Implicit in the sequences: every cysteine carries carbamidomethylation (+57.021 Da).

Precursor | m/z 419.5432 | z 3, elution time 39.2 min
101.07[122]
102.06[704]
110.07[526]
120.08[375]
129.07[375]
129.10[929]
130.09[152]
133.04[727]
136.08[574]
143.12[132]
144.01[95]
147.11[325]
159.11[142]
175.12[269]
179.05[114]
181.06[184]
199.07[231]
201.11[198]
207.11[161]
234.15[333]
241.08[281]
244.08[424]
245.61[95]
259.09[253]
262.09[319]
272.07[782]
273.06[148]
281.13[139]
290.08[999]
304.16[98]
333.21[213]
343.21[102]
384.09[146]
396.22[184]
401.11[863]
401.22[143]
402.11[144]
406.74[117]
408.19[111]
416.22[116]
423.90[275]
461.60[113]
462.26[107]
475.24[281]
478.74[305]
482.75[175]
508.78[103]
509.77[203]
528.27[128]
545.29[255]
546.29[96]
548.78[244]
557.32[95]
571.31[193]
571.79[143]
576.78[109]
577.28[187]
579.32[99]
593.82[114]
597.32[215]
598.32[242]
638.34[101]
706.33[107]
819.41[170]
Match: NSVHLEDEVSK 99%
Calculated mass: 1255.6044 Da
Error: +2.6 ppm
Intensity explained: 26%
Bond coverage: 10 of 10
Order taken from the database: none
Peak identities:
y1-H2O	129.10
imm E	102.06
imm H	110.07
y2	234.15
y1	147.11
y8^2	478.74
y3	333.21
y5	577.28
y7	819.41
y1-NH3	130.09
y10^2	571.79
y9^2	528.27
y4	462.26
y6	706.33

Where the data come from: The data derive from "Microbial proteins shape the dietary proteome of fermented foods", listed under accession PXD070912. The sample: material: tempeh; extract: SDS lysate, S-Trap tryptic peptides. The sample was digested using trypsin. Precursors were fragmented using HCD; instrument: Orbitrap Exploris 480.